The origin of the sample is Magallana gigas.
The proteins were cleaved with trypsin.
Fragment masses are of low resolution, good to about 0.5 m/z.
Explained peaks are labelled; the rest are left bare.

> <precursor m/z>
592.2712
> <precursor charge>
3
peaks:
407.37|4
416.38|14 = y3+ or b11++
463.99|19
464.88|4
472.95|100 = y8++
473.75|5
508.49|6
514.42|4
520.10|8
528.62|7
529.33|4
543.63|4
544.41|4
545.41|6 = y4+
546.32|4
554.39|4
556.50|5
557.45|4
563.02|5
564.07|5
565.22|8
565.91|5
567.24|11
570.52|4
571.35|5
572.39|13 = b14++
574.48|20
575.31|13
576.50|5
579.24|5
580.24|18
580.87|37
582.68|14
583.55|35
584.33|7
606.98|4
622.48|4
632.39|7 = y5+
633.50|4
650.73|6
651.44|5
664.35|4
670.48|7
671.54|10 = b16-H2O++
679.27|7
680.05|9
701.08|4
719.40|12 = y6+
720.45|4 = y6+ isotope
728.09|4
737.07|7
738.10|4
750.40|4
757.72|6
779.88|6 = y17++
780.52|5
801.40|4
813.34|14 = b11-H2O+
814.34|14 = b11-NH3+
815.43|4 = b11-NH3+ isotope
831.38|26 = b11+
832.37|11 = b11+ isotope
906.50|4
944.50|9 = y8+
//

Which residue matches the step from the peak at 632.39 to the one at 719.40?
Difference 87.01, in line with serine (S) (residue mass 87.03).

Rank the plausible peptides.
#1 DTNSGGGGGGAPQSSELQR (0.99)

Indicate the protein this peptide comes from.
Dipeptidase (CGI_10017778, K1QAA3), residues 57 to 75 (shared; other genes: 2).

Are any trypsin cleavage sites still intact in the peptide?
No missed sites.

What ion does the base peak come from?
The peak at m/z 472.95 is assigned to y8++, which represents the last 8 residues (PQSSELQR), charge 2+.